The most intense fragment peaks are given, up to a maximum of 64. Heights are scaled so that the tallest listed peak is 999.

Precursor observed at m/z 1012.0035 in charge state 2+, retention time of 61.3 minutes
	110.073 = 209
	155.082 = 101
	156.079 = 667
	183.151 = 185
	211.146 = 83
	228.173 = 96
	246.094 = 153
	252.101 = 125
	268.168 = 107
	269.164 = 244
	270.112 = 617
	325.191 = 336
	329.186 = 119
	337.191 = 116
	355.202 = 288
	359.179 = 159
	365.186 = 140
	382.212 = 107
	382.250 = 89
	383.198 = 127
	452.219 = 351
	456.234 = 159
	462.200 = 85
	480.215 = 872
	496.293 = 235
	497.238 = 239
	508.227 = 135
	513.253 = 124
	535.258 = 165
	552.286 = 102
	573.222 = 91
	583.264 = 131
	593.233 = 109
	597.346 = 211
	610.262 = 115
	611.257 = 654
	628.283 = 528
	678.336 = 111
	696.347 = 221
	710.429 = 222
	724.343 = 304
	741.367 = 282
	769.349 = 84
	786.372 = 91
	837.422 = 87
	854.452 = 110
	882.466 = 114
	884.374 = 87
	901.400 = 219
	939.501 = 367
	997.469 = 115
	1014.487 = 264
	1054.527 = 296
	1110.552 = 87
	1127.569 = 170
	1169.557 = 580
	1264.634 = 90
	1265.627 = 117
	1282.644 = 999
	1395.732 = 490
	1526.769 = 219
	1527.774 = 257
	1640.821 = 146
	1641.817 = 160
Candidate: DGPLNMILDDGGDLTNLIH, probability 99%
PTMs: none; Formula: C86H139N23O31S; Calculated monoisotopic mass: 2021.9728 Da; Precursor mass error: +9.7 ppm; Bond coverage: 14 of 18; From protein: Adenosylhomocysteinase (AHCY, P23526); Residues: 122-140; Taxon: Homo sapiens
Peak identities:
Imm-H: 110.07
internal GP: 155.08
y1: 156.08
internal PL-CO: 183.15
internal PL: 211.15
internal NM: 246.09
b3-H2O: 252.10
internal GPL: 268.17
y2: 269.16
b3: 270.11
internal PLN: 325.19
internal LTN: 329.19
a4: 355.20
internal LNM: 359.18
b4-H2O: 365.19
internal GPLN: 382.21
y3: 382.25
b4: 383.20
internal PLNM: 456.23
b5-NH3: 480.22
y4: 496.29
b5: 497.24
y5: 597.35
b6-NH3: 611.26
b6: 628.28
y6: 710.43
b7-NH3: 724.34
b7: 741.37
b8-NH3: 837.42
b8: 854.45
y9: 939.50
y10: 1054.53
y11: 1169.56
y12-H2O: 1264.63
y12-NH3: 1265.63
y12: 1282.64
y13: 1395.73
y14: 1526.77
y14 iso1: 1527.77
y15: 1640.82
y15 iso1: 1641.82

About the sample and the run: Taxonomy: Homo sapiens. The peptide ions were fragmented by HCD.